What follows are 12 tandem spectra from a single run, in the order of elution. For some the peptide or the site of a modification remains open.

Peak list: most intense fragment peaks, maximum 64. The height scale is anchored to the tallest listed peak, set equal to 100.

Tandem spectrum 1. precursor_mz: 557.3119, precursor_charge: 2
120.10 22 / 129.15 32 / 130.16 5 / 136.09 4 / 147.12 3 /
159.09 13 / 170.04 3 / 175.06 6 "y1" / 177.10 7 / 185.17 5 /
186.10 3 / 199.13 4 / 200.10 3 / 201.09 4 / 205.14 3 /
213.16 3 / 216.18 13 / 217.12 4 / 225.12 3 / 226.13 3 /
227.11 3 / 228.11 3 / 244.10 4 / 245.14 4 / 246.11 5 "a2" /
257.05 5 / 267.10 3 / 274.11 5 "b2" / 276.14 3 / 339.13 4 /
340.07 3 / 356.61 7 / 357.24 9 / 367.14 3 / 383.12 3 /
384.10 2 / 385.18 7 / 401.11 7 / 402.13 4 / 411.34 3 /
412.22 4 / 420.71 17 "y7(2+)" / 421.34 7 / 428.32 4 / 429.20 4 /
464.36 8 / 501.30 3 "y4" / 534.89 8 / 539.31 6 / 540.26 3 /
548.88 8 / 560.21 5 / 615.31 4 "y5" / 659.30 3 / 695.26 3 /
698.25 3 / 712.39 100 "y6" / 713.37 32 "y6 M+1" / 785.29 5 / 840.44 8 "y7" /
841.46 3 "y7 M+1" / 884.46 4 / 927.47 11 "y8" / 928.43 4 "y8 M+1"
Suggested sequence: WSKPNVNLR - almost certain, 99%

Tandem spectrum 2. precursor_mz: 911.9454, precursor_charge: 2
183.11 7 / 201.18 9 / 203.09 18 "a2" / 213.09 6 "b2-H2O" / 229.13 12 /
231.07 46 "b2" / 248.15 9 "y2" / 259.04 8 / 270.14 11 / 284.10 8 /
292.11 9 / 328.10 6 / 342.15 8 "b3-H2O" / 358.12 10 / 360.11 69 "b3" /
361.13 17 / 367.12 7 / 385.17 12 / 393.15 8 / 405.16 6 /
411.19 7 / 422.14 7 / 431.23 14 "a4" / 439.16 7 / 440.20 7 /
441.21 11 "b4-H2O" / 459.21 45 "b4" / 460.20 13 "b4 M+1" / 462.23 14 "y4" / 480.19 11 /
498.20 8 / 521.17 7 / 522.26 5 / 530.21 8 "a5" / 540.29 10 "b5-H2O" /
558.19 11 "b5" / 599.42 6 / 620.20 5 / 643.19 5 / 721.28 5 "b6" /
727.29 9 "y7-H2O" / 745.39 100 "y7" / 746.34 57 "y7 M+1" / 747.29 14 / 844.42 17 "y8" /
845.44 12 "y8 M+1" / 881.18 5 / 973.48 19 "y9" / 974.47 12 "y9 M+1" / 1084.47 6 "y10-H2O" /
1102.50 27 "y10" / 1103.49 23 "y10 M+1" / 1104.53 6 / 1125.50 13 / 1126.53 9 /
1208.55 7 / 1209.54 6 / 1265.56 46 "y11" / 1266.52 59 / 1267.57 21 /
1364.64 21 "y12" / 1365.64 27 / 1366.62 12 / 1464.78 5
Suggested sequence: TEEVVYEEVPGETITK - highly likely, 90%

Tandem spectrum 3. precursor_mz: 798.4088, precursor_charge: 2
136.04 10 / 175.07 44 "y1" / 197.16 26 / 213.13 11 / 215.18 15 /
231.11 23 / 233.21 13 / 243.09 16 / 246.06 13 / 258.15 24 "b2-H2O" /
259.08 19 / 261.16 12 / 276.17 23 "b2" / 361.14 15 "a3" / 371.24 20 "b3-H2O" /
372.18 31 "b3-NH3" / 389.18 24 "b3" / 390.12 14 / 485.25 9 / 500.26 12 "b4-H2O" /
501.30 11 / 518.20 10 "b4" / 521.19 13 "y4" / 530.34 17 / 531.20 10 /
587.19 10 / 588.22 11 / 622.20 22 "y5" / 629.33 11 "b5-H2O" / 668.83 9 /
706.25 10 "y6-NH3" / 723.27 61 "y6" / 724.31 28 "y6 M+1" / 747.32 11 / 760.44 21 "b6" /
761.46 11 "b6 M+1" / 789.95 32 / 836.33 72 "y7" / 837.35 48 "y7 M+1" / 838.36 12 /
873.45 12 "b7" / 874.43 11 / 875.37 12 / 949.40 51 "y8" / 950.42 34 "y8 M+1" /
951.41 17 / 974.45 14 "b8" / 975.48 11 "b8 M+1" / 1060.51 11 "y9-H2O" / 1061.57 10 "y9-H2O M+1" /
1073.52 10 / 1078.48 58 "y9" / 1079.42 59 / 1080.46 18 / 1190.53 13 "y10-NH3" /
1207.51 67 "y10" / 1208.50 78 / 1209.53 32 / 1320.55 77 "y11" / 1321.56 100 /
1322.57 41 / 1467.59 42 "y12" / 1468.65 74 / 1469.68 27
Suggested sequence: KFLEELLTTQCDR - almost certain, 99%

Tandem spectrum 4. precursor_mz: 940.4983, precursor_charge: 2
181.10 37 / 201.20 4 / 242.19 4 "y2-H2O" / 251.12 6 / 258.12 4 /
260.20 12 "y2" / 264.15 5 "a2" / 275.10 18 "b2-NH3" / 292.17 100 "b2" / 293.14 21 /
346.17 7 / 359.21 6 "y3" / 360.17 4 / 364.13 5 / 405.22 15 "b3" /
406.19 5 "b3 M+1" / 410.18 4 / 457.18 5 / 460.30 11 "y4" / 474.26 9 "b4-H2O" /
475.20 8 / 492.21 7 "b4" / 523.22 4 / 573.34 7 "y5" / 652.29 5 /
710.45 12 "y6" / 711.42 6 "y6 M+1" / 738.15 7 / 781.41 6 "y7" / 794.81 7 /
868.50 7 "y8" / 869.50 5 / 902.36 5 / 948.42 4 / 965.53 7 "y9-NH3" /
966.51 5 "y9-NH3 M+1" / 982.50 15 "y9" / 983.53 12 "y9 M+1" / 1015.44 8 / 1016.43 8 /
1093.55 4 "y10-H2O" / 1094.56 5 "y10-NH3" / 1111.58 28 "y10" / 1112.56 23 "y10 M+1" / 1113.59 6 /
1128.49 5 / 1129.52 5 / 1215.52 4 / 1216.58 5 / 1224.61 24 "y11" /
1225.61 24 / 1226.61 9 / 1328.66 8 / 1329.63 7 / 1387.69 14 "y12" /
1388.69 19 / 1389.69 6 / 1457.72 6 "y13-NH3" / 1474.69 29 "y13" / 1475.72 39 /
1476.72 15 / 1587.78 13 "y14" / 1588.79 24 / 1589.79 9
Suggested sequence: YQISYLENSAHLTVLK selected as M+1 - about even, 45%; alternatively YQISYLEN(deam)SAHLTVLK - about even, 40%; alternatively anything else - less likely, 15%

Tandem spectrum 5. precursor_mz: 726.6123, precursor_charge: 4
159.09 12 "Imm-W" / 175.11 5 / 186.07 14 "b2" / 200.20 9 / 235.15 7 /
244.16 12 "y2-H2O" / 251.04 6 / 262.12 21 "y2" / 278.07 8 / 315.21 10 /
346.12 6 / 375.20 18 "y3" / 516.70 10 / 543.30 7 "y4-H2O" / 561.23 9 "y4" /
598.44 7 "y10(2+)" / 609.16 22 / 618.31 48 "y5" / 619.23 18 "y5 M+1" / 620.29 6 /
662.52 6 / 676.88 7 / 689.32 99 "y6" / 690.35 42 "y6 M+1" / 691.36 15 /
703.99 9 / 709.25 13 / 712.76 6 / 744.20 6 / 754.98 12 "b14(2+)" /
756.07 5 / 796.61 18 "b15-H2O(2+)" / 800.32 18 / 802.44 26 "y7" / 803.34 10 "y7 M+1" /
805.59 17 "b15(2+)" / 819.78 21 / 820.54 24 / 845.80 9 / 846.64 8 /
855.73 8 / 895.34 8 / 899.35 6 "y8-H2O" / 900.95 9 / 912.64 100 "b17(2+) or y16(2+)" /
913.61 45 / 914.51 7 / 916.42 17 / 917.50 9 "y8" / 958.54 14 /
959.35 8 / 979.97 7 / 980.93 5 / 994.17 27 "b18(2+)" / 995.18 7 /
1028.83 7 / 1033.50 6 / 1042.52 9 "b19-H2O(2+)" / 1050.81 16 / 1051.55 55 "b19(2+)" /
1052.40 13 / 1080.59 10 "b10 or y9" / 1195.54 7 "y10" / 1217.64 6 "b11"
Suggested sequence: GKPEAHFSLIHYAGTVDYN(deam)IAGWLDK - highly likely, 85%; alternatively anything else - less likely, 15%

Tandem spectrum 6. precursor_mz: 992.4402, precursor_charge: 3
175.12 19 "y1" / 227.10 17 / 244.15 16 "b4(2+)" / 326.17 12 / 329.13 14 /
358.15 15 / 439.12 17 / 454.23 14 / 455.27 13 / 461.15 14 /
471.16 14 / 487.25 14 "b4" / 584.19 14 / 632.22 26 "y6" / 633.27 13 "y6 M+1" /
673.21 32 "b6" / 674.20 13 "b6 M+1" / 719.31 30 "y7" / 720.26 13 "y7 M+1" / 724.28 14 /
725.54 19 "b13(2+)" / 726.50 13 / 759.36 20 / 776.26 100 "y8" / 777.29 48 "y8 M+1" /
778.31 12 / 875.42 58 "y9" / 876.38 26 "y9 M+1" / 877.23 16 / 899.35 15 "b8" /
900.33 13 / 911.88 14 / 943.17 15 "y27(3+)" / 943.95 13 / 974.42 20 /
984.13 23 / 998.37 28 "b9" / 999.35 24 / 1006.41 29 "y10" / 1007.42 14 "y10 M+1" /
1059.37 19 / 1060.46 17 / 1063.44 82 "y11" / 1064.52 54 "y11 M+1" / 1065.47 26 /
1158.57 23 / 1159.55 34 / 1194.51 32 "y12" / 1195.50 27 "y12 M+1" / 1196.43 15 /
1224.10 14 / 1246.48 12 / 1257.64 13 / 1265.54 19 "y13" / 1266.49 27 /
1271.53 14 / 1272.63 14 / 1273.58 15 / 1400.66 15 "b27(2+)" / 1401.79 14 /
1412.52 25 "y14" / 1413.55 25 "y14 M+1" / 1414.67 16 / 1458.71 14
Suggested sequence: FSHDADPEVSYNSIFAMGMVGSGTNNAR selected as M+1 - about even, 60%; alternatively FSHDADPEVSYN(deam)SIFAMGMVGSGTNNAR - less likely, 15%; alternatively FSHDADPEVSYNSIFAMGMVGSGTN(deam)NAR - less likely, 5%; alternatively anything else - less likely, 20%

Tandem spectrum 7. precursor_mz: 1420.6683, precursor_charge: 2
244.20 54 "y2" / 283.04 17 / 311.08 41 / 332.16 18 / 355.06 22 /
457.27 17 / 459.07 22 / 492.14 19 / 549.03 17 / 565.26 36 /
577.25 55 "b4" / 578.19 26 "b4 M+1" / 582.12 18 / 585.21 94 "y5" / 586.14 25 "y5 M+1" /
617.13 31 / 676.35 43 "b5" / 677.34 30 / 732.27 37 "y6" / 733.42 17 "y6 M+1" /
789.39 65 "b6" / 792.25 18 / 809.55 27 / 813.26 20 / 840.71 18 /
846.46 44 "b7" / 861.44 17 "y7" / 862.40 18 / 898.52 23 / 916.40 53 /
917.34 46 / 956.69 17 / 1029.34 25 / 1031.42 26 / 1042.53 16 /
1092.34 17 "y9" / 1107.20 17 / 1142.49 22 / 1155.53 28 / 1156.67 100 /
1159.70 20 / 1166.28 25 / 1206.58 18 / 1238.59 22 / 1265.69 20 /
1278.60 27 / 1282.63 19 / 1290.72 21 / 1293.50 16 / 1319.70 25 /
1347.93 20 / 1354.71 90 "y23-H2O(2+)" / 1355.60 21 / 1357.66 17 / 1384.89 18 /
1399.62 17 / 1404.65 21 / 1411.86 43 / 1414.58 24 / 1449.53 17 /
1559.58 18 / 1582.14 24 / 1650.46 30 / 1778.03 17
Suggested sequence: LYYHVLGTDQSEDILC(cam)AEFPDEPK selected as M+1 - highly likely, 85%; alternatively LYYHVLGTDQ(deam)SEDILC(cam)AEFPDEPK - less likely, 5%

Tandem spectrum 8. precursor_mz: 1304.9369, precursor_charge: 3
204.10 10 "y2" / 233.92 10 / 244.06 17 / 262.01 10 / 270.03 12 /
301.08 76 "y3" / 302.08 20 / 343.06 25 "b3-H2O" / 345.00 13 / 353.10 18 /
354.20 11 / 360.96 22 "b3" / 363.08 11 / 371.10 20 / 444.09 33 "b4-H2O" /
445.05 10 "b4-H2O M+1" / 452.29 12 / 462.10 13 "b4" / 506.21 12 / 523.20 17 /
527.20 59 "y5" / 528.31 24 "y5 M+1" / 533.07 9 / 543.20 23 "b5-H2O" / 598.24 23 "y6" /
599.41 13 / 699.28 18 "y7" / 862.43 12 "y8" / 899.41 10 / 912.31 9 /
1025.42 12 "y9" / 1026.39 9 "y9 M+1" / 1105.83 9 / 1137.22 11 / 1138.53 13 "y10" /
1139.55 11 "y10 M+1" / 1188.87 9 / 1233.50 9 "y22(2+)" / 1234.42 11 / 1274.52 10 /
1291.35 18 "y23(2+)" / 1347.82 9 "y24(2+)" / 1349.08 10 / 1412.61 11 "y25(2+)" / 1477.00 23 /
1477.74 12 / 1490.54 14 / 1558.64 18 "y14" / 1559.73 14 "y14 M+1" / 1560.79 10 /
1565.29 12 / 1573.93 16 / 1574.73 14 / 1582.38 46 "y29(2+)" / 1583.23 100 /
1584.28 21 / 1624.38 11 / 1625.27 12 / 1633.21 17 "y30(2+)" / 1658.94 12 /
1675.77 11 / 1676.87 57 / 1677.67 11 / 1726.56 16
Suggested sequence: VTC(cam)TVSTPDGAELDVDVVENHDGTFDIYYTAPEPGK selected as M+1 - about even, 40%; alternatively VTC(cam)TVSTPDGAELDVDVVEN(deam)HDGTFDIYYTAPEPGK - less likely, 30%; alternatively anything else - less likely, 30%

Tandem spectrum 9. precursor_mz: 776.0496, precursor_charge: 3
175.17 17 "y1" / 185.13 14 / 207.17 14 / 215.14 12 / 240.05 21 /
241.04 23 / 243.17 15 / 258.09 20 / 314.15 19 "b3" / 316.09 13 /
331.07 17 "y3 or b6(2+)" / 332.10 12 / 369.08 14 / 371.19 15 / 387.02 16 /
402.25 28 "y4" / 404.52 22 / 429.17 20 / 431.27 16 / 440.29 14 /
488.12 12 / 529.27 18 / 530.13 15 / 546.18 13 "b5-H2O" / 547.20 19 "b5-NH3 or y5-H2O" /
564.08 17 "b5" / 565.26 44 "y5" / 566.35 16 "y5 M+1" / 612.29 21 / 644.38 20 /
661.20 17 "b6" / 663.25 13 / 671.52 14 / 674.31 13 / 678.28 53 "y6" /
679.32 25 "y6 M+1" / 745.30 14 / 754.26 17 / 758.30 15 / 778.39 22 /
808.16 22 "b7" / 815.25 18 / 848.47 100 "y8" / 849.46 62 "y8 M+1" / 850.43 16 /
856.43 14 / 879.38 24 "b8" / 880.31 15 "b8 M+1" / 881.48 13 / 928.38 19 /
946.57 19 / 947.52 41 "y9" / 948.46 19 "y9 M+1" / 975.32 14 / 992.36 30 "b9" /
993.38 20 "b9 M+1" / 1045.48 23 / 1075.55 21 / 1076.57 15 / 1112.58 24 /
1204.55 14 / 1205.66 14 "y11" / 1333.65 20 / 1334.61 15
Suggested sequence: QGQYSPM(ox)AIEEQ(deam)VAVIYAGVR - about even, 55%; alternatively QGQYSPM(ox)AIEEQVAVIYAGVR selected as M+1 - less likely, 15%; alternatively QGQYSP(ox)MAIEEQ(deam)VAVIYAGVR - less likely, 10%; alternatively anything else - less likely, 20%

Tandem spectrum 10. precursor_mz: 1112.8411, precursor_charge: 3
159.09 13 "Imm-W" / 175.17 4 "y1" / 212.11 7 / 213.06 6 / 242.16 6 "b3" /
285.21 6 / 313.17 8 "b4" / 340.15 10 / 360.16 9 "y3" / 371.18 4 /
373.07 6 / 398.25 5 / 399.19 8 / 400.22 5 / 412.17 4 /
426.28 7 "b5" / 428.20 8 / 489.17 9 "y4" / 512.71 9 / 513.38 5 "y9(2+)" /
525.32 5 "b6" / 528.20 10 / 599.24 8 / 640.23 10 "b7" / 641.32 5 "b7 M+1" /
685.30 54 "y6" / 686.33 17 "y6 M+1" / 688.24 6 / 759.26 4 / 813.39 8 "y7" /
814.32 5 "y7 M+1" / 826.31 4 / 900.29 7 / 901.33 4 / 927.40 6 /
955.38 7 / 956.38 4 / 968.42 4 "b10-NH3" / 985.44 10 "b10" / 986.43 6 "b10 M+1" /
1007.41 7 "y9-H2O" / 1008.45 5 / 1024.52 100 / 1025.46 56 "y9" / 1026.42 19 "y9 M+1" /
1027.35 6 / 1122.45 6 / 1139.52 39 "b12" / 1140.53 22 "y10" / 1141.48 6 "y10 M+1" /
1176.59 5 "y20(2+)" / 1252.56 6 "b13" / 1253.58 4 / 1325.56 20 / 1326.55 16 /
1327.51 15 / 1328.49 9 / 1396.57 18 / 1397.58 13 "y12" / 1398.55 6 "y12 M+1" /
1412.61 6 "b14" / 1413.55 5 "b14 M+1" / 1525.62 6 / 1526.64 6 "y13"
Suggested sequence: ALGALVDNC(cam)APGLC(cam)PDWEAWDPN(deam)QPVENAR - less likely, 30%; alternatively ALGALVDN(deam)C(cam)APGLC(cam)PDWEAWDPNQPVENAR - less likely, 25%; alternatively ALGALVDNC(cam)APGLC(cam)PDWEAWDPNQ(deam)PVENAR - less likely, 20%; alternatively anything else - less likely, 25%

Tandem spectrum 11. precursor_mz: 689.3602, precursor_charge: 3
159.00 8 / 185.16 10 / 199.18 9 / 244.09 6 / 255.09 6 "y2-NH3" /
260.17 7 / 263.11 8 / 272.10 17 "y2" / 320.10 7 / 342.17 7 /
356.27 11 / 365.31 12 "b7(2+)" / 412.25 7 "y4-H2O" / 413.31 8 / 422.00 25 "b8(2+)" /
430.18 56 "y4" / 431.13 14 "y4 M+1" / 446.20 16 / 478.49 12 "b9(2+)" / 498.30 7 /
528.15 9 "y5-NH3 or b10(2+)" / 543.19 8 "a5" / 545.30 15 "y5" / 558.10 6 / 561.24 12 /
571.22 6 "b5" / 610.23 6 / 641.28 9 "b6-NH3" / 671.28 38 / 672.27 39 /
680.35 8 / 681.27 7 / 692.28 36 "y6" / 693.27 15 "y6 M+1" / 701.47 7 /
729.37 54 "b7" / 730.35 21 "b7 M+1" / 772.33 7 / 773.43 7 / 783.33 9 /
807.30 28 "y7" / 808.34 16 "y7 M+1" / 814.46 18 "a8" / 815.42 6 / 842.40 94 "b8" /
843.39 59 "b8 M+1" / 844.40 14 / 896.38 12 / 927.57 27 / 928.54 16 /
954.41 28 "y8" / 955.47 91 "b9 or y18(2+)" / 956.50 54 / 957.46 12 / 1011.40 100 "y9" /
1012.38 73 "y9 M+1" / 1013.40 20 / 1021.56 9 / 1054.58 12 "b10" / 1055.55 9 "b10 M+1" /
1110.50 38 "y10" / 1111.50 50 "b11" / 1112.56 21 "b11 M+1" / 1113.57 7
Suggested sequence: RPFGISALIVGFDFDGTPR selected as M+1 - about even, 55%; alternatively anything else - about even, 45%

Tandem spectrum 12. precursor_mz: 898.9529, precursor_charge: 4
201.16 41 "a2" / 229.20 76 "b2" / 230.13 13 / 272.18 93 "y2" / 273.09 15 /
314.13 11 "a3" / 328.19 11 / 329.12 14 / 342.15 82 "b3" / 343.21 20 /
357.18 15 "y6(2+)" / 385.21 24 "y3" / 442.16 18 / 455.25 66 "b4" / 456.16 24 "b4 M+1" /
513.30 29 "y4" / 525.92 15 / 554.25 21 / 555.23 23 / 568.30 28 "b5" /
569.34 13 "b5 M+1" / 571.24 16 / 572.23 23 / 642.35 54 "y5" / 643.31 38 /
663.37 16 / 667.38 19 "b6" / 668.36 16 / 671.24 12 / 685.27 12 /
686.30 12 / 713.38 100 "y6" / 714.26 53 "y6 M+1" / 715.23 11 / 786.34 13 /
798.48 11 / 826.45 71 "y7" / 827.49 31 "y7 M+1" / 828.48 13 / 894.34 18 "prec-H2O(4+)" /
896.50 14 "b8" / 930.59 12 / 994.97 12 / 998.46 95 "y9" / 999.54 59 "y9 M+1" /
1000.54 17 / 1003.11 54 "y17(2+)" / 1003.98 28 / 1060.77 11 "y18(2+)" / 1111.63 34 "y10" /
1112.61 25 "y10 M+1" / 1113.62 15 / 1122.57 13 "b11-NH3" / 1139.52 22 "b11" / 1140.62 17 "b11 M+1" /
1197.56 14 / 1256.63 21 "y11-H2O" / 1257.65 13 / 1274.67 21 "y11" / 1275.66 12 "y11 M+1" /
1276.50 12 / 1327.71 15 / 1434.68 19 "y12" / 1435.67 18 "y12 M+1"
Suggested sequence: DLILLVNDTAAVAYDPTENEC(cam)YLTALAEQIPR selected as M+1 - highly likely, 95%

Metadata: organism=Homo sapiens. Conditions of this sample: material: skeletal muscle biopsy; clinical group: healthy (no neuromuscular disorder); extract: whole tissue protein lysate, tryptic digest. Proteins were proteolysed with trypsin. Instrument = Orbitrap Fusion Lumos; fragmentation = HCD. Fragment masses are of low resolution, good to about 0.5 m/z.